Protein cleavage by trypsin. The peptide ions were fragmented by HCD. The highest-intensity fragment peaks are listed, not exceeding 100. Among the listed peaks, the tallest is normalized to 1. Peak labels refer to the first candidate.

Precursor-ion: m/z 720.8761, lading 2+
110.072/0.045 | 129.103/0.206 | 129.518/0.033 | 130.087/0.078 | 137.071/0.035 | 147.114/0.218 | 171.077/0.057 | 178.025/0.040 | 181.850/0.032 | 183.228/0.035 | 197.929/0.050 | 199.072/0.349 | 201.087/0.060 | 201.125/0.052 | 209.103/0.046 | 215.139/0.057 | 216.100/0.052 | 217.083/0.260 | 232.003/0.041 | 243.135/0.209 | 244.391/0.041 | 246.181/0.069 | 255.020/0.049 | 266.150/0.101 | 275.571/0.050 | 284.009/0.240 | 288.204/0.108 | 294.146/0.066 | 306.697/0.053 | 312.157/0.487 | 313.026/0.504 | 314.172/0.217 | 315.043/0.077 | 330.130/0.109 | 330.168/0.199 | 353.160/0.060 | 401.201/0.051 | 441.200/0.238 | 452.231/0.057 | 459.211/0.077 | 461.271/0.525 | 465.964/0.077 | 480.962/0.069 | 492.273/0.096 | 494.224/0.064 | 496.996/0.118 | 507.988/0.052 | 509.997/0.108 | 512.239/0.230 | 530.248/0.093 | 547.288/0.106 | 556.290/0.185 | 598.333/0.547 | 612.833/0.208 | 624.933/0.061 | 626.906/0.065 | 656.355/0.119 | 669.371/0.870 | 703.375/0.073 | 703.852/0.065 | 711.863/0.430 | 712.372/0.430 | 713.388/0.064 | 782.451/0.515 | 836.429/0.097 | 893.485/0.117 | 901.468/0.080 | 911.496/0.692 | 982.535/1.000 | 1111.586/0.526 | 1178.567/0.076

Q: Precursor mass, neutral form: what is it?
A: Take the m/z, subtract 1.00728, multiply what remains by 2, and you get 1439.738 Da.

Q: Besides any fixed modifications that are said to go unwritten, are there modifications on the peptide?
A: No, nothing to report.

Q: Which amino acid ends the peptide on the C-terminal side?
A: K, lysine.

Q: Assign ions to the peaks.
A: 110.072 = immonium H, 129.103 = y1-H2O, 130.087 = y1-NH3, 147.114 = y1, 199.072 = b2-H2O, 201.087 = int(EA), 201.125 = int(SL), 209.103 = int(AH), 215.139 = int(LE-CO), 216.100 = int(SQ), 217.083 = b2, 243.135 = int(LE), 246.181 = y2, 312.157 = b3-H2O, 314.172 = int(LEA), 330.130 = int(EAE), 330.168 = b3, 353.160 = int(HSQ), 441.200 = b4-H2O, 459.211 = b4, 461.271 = y4, 512.239 = b5-H2O, 530.248 = b5, 547.288 = y10-H2O^2, 556.290 = y10^2, 598.333 = y5, 612.833 = y11^2, 656.355 = y12^2, 669.371 = y6, 711.863 = parent-H2O^2, 782.451 = y7, 893.485 = y8-H2O, 911.496 = y8, 982.535 = y9, 1111.586 = y10

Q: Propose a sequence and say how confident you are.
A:
1. ESLEAEIAHSQVK (99%)

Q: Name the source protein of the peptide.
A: Intraflagellar transport protein 74 homolog (IFT74, Q96LB3), residues 259 to 271.

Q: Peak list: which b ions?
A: b2, b3, b4 and b5.